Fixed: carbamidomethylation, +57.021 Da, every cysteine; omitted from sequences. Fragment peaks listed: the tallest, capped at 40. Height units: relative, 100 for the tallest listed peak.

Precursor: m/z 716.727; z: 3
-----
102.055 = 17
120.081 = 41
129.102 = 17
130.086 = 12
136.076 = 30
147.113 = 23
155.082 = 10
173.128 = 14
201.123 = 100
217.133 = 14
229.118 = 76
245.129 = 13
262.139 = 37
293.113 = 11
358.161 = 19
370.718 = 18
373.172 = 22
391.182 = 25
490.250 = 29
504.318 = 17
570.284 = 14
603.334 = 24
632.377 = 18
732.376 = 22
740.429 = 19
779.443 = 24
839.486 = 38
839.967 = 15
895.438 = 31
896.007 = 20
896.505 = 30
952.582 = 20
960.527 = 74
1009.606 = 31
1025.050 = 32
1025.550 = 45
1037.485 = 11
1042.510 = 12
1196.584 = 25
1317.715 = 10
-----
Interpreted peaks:
102.055  immonium E
120.081  immonium F
129.102  y1-H2O
130.086  y1-NH3
136.076  immonium Y
147.113  y1
155.082  internal-GP
201.123  a2
217.133  internal-PF-CO
229.118  b2
245.129  internal-PF
262.139  y2
293.113  internal-YE
358.161  b3
370.718  b6++
373.172  y3-H2O
391.182  y3
490.250  y4
570.284  y9++
603.334  y5
732.376  y6
740.429  b6
895.438  y7
896.007  y15++
896.505  y15++ isotope
952.582  b8
960.527  y16++
1009.606  b9
1025.050  y17++
1025.550  y17++ isotope
1042.510  y8
1196.584  y10
Interpretation: VEELLRVIGPFYEIVEDK
Confidence: near certain, 99%
Also possible: none in contention
Modifications: none; Calculated mass: 2147.1514 Da; Cleavages seen: 14 of 17; Species: Homo sapiens; Order taken from the database: L4-R6, V7-I8

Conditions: Origin (species): Homo sapiens. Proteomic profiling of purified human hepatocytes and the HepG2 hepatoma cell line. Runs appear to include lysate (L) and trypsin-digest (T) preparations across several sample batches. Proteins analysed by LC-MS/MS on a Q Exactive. Experimental condition: method: Q Exactive, LC-MS/MS. The digestion used trypsin. Fragmented using HCD.